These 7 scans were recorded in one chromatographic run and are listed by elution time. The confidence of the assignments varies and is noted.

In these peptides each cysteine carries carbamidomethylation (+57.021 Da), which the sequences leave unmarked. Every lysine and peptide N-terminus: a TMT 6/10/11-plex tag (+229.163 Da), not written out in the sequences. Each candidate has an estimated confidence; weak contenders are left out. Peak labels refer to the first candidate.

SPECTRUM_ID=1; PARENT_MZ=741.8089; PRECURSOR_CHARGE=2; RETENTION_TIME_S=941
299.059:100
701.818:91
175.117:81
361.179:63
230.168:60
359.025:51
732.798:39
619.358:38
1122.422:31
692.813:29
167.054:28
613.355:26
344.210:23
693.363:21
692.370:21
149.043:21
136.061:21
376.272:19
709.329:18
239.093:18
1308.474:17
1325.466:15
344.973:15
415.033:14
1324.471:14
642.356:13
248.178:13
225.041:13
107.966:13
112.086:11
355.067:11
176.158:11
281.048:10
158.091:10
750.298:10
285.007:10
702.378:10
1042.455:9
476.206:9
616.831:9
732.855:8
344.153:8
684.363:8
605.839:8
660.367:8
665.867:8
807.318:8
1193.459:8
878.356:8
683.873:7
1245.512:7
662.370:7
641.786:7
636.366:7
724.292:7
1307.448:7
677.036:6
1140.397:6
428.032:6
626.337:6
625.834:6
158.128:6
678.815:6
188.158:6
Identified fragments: 175.117 (y(1) +R); 361.179 (y(3) +AD); 476.206 (y(4) +D); 344.210 (b(1) +N); 750.298 (b(3) +Y[+79.9663]Y); 807.318 (b(4) +G); 878.356 (b(5) +A); 1122.422 (b(7) +ED); 1193.459 (b(8) +A); 1308.474 (b(9) +D); 158.091 (y(1)-NH3); 344.153 (y(3)-NH3); 692.813 (parent-H3PO4(2+)); 732.798 (parent-H2O(2+)); 112.086 (immonium R-NH3); 230.168 (tag ion)
Putative peptide: NY[+79.9663]YGAEDADR [55%]; or NYY[+79.9663]GAEDADR [45%]

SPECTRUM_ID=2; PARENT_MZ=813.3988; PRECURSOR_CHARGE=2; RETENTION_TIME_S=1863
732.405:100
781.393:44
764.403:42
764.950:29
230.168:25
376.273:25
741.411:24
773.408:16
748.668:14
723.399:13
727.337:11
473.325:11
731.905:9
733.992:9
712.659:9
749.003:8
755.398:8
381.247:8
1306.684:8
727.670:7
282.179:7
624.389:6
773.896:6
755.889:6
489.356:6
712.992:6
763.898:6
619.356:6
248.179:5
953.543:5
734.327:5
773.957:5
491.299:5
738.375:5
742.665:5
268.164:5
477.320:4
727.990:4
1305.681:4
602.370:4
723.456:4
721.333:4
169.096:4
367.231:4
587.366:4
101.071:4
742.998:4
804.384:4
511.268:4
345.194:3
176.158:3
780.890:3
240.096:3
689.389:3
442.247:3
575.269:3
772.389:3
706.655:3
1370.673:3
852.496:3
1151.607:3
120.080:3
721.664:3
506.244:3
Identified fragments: 376.273 (y(1) +K); 477.320 (y(2) +T); 624.389 (y(3) +F); 723.456 (y(4) +V); 852.496 (y(5) +E); 953.543 (y(6) +T); 506.244 (b(2) +M[+15.9949]E); 1151.607 (y(8)-H3PO4); 442.247 (b(2)-CH4SO); 575.269 (b(3)-H3PO4); 764.403 (parent-H3PO4(2+)); 781.393 (parent-CH4SO(2+)); 804.384 (parent-H2O(2+)); 120.080 (immonium F); 230.168 (tag ion)
Putative peptide: M[+15.9949]ES[+79.9663]TEVFTK [98%]

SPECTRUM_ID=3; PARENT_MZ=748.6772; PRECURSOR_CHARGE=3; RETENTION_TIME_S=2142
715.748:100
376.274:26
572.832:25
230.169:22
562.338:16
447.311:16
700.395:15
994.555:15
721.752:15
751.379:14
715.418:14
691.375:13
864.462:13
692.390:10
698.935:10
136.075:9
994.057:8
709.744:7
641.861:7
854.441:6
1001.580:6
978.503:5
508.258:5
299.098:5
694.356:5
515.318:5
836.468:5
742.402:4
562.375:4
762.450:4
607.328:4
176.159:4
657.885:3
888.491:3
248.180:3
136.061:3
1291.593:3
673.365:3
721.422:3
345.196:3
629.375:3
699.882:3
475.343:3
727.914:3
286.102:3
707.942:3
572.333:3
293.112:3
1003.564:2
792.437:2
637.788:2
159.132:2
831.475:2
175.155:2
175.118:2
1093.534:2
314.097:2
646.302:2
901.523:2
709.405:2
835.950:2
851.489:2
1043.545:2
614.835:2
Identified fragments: 376.274 (y(1) +K); 447.311 (y(2) +A); 562.338 (y(3) +D); 691.375 (y(4) +E); 854.441 (y(5) +Y); 508.258 (b(2) +YD); 607.328 (b(3) +V); 694.356 (b(4) +S); 751.379 (b(5) +G); 864.462 (b(6) +I); 978.503 (b(7) +N); 1093.534 (b(8) +D); 673.365 (y(4)-H2O); 1291.593 (b(10)-H3PO4); 836.468 (a(6)); 136.075 (immonium Y); 230.169 (tag ion)
Putative peptide: YDVSGINDS[+79.9663]EYEDAK selected as M+1 [99%]

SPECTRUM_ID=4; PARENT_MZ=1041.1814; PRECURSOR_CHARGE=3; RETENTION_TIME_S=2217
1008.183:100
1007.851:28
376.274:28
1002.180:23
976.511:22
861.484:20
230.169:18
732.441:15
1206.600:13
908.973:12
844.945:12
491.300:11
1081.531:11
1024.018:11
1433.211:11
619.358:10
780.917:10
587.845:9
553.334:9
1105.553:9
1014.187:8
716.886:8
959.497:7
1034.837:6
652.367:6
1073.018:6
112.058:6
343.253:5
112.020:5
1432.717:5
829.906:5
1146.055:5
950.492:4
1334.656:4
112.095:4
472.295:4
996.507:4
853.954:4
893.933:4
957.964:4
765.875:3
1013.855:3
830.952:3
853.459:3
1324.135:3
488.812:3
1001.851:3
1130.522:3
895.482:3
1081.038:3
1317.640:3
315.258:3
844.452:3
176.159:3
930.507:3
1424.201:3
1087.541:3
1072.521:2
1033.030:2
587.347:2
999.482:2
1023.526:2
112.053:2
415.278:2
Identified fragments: 376.274 (y(1) +K); 491.300 (y(2) +D); 619.358 (y(3) +Q); 732.441 (y(4) +L); 861.484 (y(5) +E); 976.511 (y(6) +D); 1105.553 (y(7) +E); 1206.600 (y(8) +T); 1334.656 (y(9) +Q); 343.253 (b(1) +I); 472.295 (b(2) +E); 415.278 (b(3)(2+) +K); 488.812 (b(4)(2+) +F); 553.334 (b(5)(2+) +Q[+0.9840]); 765.875 (b(8)(2+) +S[+79.9663]EE); 829.906 (b(9)(2+) +Q); 893.933 (b(10)(2+) +Q); 957.964 (b(11)(2+) +Q); 1130.522 (b(14)(2+) +TED); 844.452 (y(5)-NH3); 1087.541 (y(7)-H2O); 1317.640 (y(9)-NH3); 587.845 (b(6)-H3PO4(2+)); 652.367 (b(7)-H3PO4(2+)); 716.886 (b(8)-H3PO4(2+)); 780.917 (b(9)-H3PO4(2+)); 844.945 (b(10)-H3PO4(2+)); 908.973 (b(11)-H3PO4(2+)); 999.482 (b(12)-H2O(2+)); 1024.018 (b(13)-H3PO4(2+)); 1081.531 (b(14)-H3PO4(2+)); 1146.055 (b(15)-H3PO4(2+)); 1324.135 (b(18)-H3PO4(2+)); 315.258 (a(1)); 1008.183 (parent-H3PO4(3+)); 1034.837 (parent-H2O(3+)); 230.169 (tag ion)
Putative peptide: IEKFQ[+0.9840]S[+79.9663]EEQQQTEDELQDK selected as M+1 [90%]

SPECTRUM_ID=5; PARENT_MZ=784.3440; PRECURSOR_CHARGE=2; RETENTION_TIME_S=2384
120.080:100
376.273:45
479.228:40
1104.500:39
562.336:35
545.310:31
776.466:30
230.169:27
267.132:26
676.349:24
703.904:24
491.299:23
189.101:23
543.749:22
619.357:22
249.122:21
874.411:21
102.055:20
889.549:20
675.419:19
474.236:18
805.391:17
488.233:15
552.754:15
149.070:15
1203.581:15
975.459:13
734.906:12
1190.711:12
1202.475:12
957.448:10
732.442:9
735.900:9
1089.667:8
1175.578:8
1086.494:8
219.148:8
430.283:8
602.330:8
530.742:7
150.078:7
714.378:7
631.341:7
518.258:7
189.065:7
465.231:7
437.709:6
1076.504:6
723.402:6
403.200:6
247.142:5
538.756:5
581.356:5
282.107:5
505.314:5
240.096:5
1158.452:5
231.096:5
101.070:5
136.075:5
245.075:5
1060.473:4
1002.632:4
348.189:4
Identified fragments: 267.132 (y(2) +FT); 430.283 (b(2) +TV); 545.310 (b(3) +D); 676.349 (b(4) +M); 805.391 (b(5) +E); 1202.475 (b(8) +S[+79.9663]TE); 102.055 (y(1)-H2O); 249.122 (y(2)-H2O); 348.189 (y(3)-H2O); 874.411 (b(6)-H3PO4); 975.459 (b(7)-H3PO4); 1104.500 (b(8)-H3PO4); 120.080 (immonium F); 230.169 (tag ion)
Putative peptide: TVDMES[+79.9663]TEVFT [95%]

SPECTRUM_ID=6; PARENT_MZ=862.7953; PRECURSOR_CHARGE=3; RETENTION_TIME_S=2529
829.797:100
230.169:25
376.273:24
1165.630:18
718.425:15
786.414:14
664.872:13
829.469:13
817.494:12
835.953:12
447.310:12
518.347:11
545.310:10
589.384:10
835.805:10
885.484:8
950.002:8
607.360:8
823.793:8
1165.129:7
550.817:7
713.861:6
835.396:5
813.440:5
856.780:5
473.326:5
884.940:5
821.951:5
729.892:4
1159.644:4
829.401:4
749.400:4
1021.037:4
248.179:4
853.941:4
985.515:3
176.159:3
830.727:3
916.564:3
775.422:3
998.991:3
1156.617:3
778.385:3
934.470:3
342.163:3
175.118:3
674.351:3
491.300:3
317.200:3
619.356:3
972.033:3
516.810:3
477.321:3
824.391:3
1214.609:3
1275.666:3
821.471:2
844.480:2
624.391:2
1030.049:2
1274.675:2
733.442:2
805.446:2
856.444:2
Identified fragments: 376.273 (y(1) +K); 447.310 (y(2) +A); 518.347 (y(3) +A); 589.384 (y(4) +A); 718.425 (y(5) +E); 817.494 (y(6) +V); 916.564 (y(7) +V); 1159.644 (y(9) +EN); 1274.675 (y(10) +D); 1021.037 (y(14)(2+)); 317.200 (b(1) +S); 545.310 (b(3) +ID); 674.351 (b(4) +E); 713.861 (b(8)(2+)); 778.385 (b(9)(2+) +E); 835.396 (b(10)(2+) +N); 884.940 (b(11)(2+) +V); 934.470 (b(12)(2+) +V); 998.991 (b(13)(2+) +E); 972.033 (y(14)-H3PO4(2+)); 550.817 (b(6)-H3PO4(2+)); 607.360 (b(7)-H3PO4(2+)); 664.872 (b(8)-H3PO4(2+)); 786.414 (b(10)-H3PO4(2+)); 835.953 (b(11)-H3PO4(2+)); 885.484 (b(12)-H3PO4(2+)); 950.002 (b(13)-H3PO4(2+)); 985.515 (b(14)-H3PO4(2+)); 829.797 (parent-H3PO4(3+)); 856.444 (parent-H2O(3+)); 856.780 (parent-NH3(3+)); 230.169 (tag ion)
Putative peptide: SIDEKS[+79.9663]IDENVVEAAAK selected as M+1 [99%]

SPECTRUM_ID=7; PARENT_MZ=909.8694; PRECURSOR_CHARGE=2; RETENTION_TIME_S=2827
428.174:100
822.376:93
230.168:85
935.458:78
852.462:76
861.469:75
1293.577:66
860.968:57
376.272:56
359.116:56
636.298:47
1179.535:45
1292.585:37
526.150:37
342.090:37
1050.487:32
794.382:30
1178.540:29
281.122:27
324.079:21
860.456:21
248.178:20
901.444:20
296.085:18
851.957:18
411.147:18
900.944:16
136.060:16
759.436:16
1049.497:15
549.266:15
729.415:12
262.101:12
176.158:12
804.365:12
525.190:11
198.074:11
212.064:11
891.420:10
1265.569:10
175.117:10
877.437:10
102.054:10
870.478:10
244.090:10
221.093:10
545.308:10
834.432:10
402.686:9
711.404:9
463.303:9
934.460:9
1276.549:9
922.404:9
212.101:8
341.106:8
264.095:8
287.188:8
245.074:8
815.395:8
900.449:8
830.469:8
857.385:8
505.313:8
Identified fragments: 262.101 (y(2) +NE); 526.150 (y(4) +PS[+79.9663]); 287.188 (b(1) +G); 549.266 (b(3) +MM); 636.298 (b(4) +S); 822.376 (b(5) +W); 935.458 (b(6) +I); 1049.497 (b(7) +N); 1178.540 (b(8) +E); 1293.577 (b(9) +N[+0.9840]); 244.090 (y(2)-H2O); 245.074 (y(2)-NH3); 428.174 (y(4)-H3PO4); 804.365 (b(5)-H2O); 1276.549 (b(9)-NH3); 794.382 (a(5)); 1265.569 (a(9)); 341.106 (NEN[+0.9840]-H2O internal); 359.116 (NEN[+0.9840] internal); 102.054 (immonium E); 230.168 (tag ion)
Putative peptide: GMMSWINEN[+0.9840]PS[+79.9663]NE [75%]; or GMMSWIN[+0.9840]ENPS[+79.9663]NE [10%]; or anything else [15%]

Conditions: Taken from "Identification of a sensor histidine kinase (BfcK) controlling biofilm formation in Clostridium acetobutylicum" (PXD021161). Organism of origin: Clostridium acetobutylicum. Sample conditions: medium: P2 fermentation medium. The digestion used trypsin. Instrument used: Q Exactive. Fragmentation used: HCD.